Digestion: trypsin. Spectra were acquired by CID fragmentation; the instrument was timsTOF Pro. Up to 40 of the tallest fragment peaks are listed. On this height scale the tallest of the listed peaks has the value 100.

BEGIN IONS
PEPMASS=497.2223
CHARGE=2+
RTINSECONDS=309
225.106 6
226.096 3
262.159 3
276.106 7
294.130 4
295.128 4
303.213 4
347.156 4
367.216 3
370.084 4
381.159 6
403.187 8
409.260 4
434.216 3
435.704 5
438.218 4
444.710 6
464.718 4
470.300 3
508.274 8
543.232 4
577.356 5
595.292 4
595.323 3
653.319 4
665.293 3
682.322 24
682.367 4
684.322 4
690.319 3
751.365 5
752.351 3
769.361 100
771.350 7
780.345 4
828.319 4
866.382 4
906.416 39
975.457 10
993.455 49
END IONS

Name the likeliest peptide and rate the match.
SHSSSGFER (prob. 85%); or none of these (prob. 15%)

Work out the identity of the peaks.
595.292: y(5); 682.322: y(6); 769.361: y(7); 906.416: y(8); 665.293: y(6)-NH3; 444.710: y(8)-H2O 2+; 381.159: b(4)-H2O

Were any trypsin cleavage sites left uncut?
Missed cleavages: none.

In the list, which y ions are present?
y5, y6, y7 and y8.

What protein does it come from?
Uncharacterized protein (At3g57990, A0A384LI97), residues 118 to 126; the same sequence is also encoded elsewhere (other genes: 2).

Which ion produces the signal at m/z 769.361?
Peak at m/z 769.361, assigned y(7): the last 7 residues (SSSGFER), charge 1+.